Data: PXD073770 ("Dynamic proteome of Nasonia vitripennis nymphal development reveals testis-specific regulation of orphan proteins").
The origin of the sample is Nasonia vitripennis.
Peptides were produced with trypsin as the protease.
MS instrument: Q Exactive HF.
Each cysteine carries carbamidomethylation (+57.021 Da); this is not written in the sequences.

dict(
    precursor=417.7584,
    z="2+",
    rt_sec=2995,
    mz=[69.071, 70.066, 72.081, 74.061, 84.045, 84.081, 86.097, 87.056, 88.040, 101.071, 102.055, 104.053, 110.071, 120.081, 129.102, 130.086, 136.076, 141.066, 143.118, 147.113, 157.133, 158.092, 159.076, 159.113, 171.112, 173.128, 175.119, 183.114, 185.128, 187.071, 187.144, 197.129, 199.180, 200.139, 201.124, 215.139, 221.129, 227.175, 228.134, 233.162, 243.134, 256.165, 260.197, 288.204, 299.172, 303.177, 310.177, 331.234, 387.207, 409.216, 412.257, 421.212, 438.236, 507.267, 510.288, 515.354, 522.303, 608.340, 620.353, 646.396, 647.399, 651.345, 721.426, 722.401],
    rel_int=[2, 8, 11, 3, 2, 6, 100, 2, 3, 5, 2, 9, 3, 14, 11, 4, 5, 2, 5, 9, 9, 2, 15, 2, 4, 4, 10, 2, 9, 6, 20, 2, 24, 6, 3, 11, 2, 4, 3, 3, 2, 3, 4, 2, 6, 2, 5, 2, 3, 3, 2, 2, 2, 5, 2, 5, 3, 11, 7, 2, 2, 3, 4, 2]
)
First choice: ILGLQYK
Assignment confidence: 98%
Also possible: none in contention
Mods: none
Calculated monoisotopic mass: 833.5011 Da
Error: +1.4 ppm
Intensity explained: 47%
Bonds covered: 5 of 6
Observed mass: 833.502 Da
Order not fixed by the main ion series: G3-L4
Ions assigned:
147.113 y1
310.177 y2
438.236 y3
608.340 y5
721.426 y6
227.175 b2
129.102 y1-H2O
130.086 y1-NH3
421.212 y3-NH3
199.180 a2
299.172 int. GLQ
412.257 int. LGLQ
84.045 immonium Q-NH3
84.081 immonium K-NH3
86.097 immonium L/I
101.071 immonium Q
136.076 immonium Y